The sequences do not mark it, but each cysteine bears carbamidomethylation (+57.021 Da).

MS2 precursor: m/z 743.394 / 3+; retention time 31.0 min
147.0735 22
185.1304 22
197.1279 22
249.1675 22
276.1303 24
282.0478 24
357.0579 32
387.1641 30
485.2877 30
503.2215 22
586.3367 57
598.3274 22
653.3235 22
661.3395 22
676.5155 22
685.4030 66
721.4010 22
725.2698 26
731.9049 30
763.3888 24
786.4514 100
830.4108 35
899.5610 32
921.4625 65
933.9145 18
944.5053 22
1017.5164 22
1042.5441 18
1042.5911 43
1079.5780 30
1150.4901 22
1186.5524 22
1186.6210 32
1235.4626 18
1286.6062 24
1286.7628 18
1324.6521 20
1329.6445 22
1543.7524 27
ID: LTGETSIQIVGDDLTVTNPVR
Estimated confidence: 90%
Mods: none
Formula: C95H162N26O35
Theoretical neutral mass: 2227.1696 Da
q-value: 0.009
Protein match: Enolase (T265_10327, A0A074ZDQ2)
Position in protein: 307-327
Protein's organism: Opisthorchis viverrini
Peak annotations: 485.2877 [y4], 586.3367 [y5], 685.4030 [y6], 786.4514 [y7], 899.5610 [y8], 1186.6210 [y11], 830.4108 [b8], 1042.5911 [b10], 1329.6445 [b13], 1543.7524 [b15], 197.1279 [b2-H2O]

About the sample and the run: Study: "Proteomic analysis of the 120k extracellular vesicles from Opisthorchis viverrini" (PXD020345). Species of origin: Opisthorchis viverrini. The study characterises the proteome of purified 120k extracellular vesicles secreted by adult Opisthorchis viverrini liver flukes. The vesicles were split by sequential extraction into surface peptides released by trypsin shaving, intravesicular cargo proteins and membrane proteins. Cargo and membrane proteins were each run on a gel and cut into five slices. Experimental condition: material: 120k extracellular vesicles from adult worm excretory/secretory products; medium: RPMI 1640 with 1% glucose; extract: intravesicular cargo proteins (sonication release); fraction: gel slice 5. Cleavage enzyme: trypsin. The spectra were recorded on TripleTOF 6600.